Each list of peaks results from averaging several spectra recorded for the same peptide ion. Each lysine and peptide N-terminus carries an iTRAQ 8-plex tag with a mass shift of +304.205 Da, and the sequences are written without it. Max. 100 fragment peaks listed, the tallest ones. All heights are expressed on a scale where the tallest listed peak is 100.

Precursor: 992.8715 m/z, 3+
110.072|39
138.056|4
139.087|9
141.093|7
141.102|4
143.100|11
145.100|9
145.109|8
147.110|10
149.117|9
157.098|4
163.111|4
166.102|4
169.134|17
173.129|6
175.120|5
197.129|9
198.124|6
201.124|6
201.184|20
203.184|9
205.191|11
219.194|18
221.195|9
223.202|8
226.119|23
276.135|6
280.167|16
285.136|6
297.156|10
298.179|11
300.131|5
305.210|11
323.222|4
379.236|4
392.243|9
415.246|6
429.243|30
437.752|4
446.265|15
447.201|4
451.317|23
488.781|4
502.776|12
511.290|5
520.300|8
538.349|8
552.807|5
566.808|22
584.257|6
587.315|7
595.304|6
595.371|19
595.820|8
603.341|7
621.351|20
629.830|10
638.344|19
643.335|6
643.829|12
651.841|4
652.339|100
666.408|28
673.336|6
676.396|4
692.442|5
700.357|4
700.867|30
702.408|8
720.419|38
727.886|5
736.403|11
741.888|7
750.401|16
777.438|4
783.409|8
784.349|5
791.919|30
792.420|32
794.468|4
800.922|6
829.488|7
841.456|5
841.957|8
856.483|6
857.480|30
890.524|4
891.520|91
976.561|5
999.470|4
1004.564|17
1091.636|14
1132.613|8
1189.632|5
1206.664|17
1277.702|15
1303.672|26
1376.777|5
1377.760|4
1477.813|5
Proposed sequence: SQTVHFQGNPVTVAN(+0.98)SIPQAGSK
Conf.: 0.99
Mods: deamidation on N15
Intensity explained: 73%
Taxon: Escherichia coli
Order taken from the database: S16-I17
Labelled peaks: b9++ at 652.339; y6+ at 891.520; immonium H at 110.072; b4+ at 720.419; b12-NH3++ at 792.420; b5+ at 857.480; b5++ at 429.243; b12-H2O++ at 791.919; b10++ at 700.867; y4+ at 666.408; b9+ at 1303.672; internal PQ at 226.119; y1+ at 451.317; b7++ at 566.808; b3+ at 621.351; y3+ at 595.371; internal PV-CO at 169.134; y9+ at 1206.664; internal PVT-H2O at 280.167; b11++ at 750.401; y10+ at 1277.702; y6++ at 446.265; y8+ at 1091.636; b6++ at 502.776; b9-NH3++ at 643.829; tag ion at 305.210; internal PVT at 298.179; internal PQA at 297.156; b1+ at 392.243; internal PV at 197.129; y2+ at 538.349; b4-H2O+ at 702.408; b13-H2O++ M+1 at 841.957; b2+ at 520.300; b7+ at 1132.613; b11-NH3++ at 741.888; a5+ at 829.488; b3-H2O+ at 603.341; internal TV at 201.124; internal TV-CO at 173.129; internal FQ at 276.135; b12++ at 800.922; internal HF at 285.136; internal PQ-CO at 198.124; b9-H2O++ at 643.335; b13-H2O++ at 841.456; y12+ at 1477.813; b8+ at 1189.632; y11+ at 1376.777; internal QGN at 300.131; y5+ at 794.468; internal FQGN at 447.201; y5-NH3+ at 777.438; y6-NH3++ at 437.752; y11+ M+1 at 1377.760

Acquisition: Material from Escherichia coli was analysed. Which fragmentation method? HCD.